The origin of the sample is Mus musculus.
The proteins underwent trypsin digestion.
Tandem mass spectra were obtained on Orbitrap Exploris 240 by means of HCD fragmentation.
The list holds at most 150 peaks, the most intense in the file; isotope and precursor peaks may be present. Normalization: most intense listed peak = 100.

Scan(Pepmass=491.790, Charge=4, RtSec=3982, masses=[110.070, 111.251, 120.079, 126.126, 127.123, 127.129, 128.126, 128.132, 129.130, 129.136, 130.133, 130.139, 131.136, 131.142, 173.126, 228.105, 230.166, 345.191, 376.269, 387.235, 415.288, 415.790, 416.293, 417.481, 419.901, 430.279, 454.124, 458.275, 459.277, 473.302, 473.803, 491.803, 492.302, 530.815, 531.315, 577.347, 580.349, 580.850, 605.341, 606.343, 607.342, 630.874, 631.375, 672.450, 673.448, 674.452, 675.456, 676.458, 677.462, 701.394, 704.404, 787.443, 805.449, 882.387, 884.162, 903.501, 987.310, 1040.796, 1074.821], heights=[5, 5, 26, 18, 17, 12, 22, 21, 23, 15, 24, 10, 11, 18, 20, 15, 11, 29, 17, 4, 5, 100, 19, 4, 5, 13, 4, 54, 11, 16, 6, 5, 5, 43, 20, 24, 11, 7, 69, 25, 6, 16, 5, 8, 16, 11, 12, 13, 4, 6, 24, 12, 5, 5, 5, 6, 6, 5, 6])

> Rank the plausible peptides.
[TMT6plex]-DLFVTVDDPK[TMT6plex]K[TMT6plex], probability 0.99

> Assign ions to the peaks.
y1 (376.269), y3²⁺ (415.790), y4²⁺ (473.302), y5²⁺ (530.815), y6²⁺ (580.349), y6³⁺ (387.235), y7²⁺ (630.874), b1 (345.191), b2 (458.275), b3 (605.341), b4 (704.404), b5 (805.449), b5-H2O (787.443), a2 (430.279), a3 (577.347), F immonium (120.079), intact tag (230.166), reporter ion (126.126), reporter ion (127.123), reporter ion (127.129), reporter ion (128.126), reporter ion (128.132), reporter ion (129.130), reporter ion (129.136), reporter ion (130.133), reporter ion (130.139), reporter ion (131.136), reporter ion (131.142), y3²⁺ iso1 (416.293), b2 iso1 (459.277), y4²⁺ iso1 (473.803), y5²⁺ iso1 (531.315), y6²⁺ iso1 (580.850), b3 iso1 (606.343), b3 iso2 (607.342), y7²⁺ iso1 (631.375)

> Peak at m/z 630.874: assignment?
m/z 630.874 is assigned as y7²⁺, that is, the last 7 residues (TVDDPKK), charge 2+.